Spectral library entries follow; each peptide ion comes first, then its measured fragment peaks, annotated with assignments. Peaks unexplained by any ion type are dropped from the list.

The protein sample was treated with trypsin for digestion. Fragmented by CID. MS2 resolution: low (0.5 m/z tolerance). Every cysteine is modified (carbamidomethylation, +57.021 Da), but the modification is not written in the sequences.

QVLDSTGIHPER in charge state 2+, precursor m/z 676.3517
210.12|38 (b(2)-H2O)
228.19|37 (b(2))
323.24|62 (b(3)-H2O)
341.29|53 (b(3))
401.24|999 (y(3))
402.27|149 (y(3) M+1)
438.26|229 (b(4)-H2O)
448.86|359 (y(8)++)
456.32|65 (b(4))
506.22|76 (y(9)++)
520.26|42 (y(4)-H2O)
526.23|85 (b(5)-NH3)
538.22|909 (y(4))
539.23|165 (y(4) M+1)
683.45|34 (b(7)-H2O)
684.28|54 (b(7)-NH3)
708.38|328 (y(6))
709.42|105 (y(6) M+1)
796.41|113 (b(8)-H2O)
809.44|182 (y(7))
810.45|59 (y(7) M+1)
814.32|58 (b(8))
815.33|33 (b(8) M+1)
896.46|432 (y(8))
897.48|182 (y(8) M+1)
933.46|175 (b(9)-H2O)
934.47|550 (b(9)-NH3)
935.46|195 (b(9)-NH3 M+1)
951.45|264 (b(9))
952.42|76 (b(9) M+1)
1011.48|257 (y(9))
1012.47|107 (y(9) M+1)
1124.56|405 (y(10))
1125.59|213 (y(10) M+1)
1159.53|43 (b(11)-H2O)
1160.53|64 (b(11)-NH3)
Estimated confidence: 0.99